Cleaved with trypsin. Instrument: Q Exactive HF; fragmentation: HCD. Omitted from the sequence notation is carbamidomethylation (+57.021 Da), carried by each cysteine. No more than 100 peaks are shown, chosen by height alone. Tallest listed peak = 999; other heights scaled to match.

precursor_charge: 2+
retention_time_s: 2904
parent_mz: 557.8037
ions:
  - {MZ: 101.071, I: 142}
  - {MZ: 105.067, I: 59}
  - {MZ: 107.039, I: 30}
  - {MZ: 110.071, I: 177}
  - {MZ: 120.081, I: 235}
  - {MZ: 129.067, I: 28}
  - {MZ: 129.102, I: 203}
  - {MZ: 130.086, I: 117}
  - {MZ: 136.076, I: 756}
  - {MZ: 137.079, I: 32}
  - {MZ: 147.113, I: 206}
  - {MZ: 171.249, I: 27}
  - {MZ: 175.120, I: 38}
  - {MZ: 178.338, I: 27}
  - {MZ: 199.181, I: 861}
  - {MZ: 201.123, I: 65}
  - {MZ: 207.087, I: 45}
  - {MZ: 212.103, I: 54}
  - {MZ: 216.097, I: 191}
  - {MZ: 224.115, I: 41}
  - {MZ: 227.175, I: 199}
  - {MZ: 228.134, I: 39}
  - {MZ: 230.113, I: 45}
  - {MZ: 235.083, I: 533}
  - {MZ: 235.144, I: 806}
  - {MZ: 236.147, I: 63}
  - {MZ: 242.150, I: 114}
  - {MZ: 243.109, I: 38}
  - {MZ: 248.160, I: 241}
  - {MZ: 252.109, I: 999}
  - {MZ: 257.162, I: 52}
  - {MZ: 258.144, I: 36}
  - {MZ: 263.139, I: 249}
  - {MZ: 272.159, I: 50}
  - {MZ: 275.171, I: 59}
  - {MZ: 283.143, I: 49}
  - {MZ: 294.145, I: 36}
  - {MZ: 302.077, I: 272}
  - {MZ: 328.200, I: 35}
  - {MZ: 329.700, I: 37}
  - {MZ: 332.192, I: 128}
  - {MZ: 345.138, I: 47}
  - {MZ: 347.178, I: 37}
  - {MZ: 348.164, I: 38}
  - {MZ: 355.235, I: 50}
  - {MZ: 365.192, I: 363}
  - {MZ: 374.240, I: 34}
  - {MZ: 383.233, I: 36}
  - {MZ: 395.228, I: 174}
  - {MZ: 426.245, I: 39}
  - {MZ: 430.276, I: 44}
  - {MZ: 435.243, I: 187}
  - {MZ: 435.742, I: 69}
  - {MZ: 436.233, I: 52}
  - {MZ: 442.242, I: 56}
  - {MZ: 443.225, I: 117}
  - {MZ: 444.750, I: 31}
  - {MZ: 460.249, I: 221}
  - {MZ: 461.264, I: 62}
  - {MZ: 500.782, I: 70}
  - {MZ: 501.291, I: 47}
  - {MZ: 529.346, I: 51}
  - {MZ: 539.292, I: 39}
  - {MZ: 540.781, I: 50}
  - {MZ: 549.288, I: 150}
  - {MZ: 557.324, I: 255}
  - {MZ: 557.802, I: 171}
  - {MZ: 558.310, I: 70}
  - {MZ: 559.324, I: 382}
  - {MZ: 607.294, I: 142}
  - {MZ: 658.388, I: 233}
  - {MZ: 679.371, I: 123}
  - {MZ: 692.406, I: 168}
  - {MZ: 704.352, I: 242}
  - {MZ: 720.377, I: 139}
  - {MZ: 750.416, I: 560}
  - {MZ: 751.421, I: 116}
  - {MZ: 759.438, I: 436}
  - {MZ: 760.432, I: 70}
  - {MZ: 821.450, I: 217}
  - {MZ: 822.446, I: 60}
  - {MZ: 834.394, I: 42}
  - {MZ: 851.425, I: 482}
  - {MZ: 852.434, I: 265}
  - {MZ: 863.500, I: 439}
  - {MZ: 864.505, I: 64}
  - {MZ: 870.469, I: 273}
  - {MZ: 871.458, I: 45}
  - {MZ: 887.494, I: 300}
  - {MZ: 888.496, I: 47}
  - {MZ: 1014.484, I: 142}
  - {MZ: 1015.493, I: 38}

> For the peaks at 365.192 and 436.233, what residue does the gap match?
They sit 71.041 apart, and that matches alanine (A) (residue mass 71.037).

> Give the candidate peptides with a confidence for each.
NHIAGNIFTK
Probability correct: 99%

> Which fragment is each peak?
immonium H = 110.071 | immonium F = 120.081 | y1-H2O = 129.102 | y1-NH3 = 130.086 | y1 = 147.113 | a2 = 224.115 | b2-NH3 = 235.083 | IAG internal = 242.150 | AGN internal = 243.109 | y2 = 248.160 | b2 = 252.109 | b3-H2O = 347.178 | b3-NH3 = 348.164 | b3 = 365.192 | y3 = 395.228 | b4 = 436.233 | y9++ = 500.782 | parent-NH3++ = 549.288 | parent++ = 557.802 | b6 = 607.294 | y6 = 679.371 | b7 = 720.377 | y7 = 750.416 | y7 isotope = 751.421 | y8 = 863.500 | y8 isotope = 864.505
Probably mixed in: LIQTVVQNAK, 2+, precursor 557.33. Ions: b2 = 227.175 | y3 = 332.192 | b3 = 355.235 | y4 = 460.249 | y6 = 658.388 | y7 = 759.438 | y8 = 887.494